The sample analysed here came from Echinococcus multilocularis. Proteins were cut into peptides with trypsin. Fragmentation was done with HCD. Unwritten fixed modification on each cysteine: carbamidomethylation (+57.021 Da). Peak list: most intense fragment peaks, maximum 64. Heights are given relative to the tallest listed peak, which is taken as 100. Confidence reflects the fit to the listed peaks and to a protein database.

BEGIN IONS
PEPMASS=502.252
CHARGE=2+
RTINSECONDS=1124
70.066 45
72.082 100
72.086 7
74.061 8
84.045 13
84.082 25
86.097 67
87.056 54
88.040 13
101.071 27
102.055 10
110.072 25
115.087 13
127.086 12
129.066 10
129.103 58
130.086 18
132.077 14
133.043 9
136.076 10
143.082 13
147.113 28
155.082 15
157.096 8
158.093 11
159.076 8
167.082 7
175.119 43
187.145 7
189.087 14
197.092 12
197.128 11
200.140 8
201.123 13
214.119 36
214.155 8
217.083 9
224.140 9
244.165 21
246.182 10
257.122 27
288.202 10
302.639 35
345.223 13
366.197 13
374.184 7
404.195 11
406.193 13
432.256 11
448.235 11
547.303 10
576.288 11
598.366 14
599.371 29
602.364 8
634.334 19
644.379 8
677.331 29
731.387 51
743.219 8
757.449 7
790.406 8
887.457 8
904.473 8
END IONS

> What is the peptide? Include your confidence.
ASNPSVCLR - 99%

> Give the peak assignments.
- 175.119: y1 +R
- 288.202: y2 +L
- 448.235: y3 +C
- 547.303: y4 +V
- 634.334: y5 +S
- 731.387: y6 +P
- 366.197: y6^2
- 159.076: b2 +AS
- 158.093: y1-17
- 70.066: immonium P
- 72.082: immonium V
- 86.097: immonium L/I
- 87.056: immonium N
- 133.043: immonium C(cam)